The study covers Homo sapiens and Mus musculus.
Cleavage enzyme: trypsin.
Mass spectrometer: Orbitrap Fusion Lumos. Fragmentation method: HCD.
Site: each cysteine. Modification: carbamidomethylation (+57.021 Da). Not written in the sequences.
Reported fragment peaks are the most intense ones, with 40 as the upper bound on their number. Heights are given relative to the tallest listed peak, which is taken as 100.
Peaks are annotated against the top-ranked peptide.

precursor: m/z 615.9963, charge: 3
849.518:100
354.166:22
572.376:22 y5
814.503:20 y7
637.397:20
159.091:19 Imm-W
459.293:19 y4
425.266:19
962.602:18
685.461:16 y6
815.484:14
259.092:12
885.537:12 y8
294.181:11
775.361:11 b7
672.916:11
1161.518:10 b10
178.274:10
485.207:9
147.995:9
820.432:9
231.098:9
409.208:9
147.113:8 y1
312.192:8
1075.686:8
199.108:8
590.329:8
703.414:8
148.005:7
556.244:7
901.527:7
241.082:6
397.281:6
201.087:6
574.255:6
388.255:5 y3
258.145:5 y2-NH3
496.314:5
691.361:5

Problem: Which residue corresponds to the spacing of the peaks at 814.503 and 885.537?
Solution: A residue mass of 71.037, that of alanine (A), matches the observed gap of 71.034.

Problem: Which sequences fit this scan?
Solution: {"FPQTATEWAEILALQK": 0.99}
Probable co-eluting peptide: EELMAPTLLPELHLLK, 3+, precursor 616.35. Ions: b2 (259.09), b5 (574.26), y7 (849.52), y8 (962.60), y9 (1075.69)